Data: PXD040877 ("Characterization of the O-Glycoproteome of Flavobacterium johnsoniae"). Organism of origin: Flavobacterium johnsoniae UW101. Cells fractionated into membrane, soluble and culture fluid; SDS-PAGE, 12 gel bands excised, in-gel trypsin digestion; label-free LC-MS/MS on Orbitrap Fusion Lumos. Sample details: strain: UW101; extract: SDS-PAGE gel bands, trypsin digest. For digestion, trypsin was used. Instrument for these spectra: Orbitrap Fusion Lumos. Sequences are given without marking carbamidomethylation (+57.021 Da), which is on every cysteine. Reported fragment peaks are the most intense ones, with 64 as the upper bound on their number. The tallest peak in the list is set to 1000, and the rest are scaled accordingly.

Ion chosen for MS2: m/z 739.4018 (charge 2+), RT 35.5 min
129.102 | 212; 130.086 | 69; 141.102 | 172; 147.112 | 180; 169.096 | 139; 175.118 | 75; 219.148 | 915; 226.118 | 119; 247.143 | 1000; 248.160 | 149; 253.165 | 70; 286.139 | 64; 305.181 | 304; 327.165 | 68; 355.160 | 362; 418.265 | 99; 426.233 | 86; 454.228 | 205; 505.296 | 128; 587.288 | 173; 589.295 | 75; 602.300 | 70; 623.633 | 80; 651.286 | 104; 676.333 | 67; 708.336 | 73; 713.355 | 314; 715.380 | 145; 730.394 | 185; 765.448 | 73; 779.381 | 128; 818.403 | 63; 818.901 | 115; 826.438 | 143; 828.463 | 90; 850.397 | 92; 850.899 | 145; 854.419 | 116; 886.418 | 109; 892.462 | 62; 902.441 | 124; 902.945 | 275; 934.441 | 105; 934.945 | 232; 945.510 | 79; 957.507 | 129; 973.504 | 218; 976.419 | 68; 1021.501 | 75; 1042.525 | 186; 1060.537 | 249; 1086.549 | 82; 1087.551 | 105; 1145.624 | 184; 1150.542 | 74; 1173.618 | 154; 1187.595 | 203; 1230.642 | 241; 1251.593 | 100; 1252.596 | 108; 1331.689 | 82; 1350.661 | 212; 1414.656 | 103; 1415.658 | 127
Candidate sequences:
#1 IRQAEDLFSLGTK: 0.99
Modified residues: none
Formula: C65H108N18O21
Mass error: -3.1 ppm
Backbone bonds with an ion: 7 of 12
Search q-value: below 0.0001
Source protein: DNA mismatch repair protein MutL (mutL, A5FNH2)
Residues whose order the peaks leave open: I1-D6
Fragment assignments:
129.102: y(1)-H2O
130.086: y(1)-NH3
147.112: y(1)
248.160: y(2)
253.165: b(2)-NH3
305.181: y(3)
418.265: y(4)
505.296: y(5)
713.355: b(6)
730.394: parent-H2O²⁺
765.448: y(7)
826.438: b(7)
945.510: a(8)
973.504: b(8)
1042.525: b(9)-H2O
1060.537: b(9)
1145.624: a(10)
1173.618: b(10)
1230.642: b(11)
1331.689: b(12)
Probably mixed in: VFVPAGEVYTEEIKNSQM[Oxidation]R, charge 3, m/z 738.37; its peaks: y(1) 175.118, b(2) 247.143, y(5) 651.286, y(6) 779.381, y(7) 892.462, y(8) 1021.501, y(9) 1150.542, y(10) 1251.593, y(11) 1414.656